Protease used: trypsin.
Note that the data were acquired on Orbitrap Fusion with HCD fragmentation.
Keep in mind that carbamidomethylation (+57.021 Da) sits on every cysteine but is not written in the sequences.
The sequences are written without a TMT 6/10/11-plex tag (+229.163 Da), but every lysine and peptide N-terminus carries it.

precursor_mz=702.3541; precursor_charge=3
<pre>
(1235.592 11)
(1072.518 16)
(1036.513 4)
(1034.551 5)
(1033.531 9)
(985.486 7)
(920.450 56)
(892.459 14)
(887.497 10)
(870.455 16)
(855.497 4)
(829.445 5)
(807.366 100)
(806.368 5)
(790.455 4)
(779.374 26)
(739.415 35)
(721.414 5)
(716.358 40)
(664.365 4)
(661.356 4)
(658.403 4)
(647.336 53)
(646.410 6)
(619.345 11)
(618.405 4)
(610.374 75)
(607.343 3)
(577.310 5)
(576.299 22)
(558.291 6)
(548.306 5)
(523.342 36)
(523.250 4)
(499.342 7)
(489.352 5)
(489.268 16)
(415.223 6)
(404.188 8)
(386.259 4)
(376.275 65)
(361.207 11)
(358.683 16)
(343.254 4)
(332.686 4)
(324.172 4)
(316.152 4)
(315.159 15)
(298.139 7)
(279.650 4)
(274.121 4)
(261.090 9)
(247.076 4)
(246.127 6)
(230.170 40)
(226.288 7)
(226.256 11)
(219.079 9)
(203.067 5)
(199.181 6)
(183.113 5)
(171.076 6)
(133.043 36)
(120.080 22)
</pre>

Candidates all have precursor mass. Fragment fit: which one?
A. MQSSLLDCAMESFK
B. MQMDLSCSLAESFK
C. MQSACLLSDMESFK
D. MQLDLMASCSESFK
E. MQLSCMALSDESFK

(C)
Matched fragment ions of the b and y series: 9 for A, 6 for B, 15 for C, 6 for D and 6 for E.

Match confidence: high, 99%
Ions assigned: 376.275 y1, 523.342 y2, 610.374 y3, 739.415 y4, 870.455 y5, 985.486 y6, 1072.518 y7, 361.207 b1, 489.268 b2, 576.299 b3, 647.336 b4, 807.366 b5, 920.450 b6, 1033.531 b7, 1235.592 b9, 558.291 b3-H2O, 548.306 a3, 619.345 a4, 779.374 a5, 892.459 a6, 203.067 internal SD, 219.079 internal DM-CO, 246.127 internal CL-CO, 247.076 internal DM, 261.090 internal ME, 274.121 internal CL, 120.080 F immonium, 133.043 C(cam) immonium, 230.170 tag ion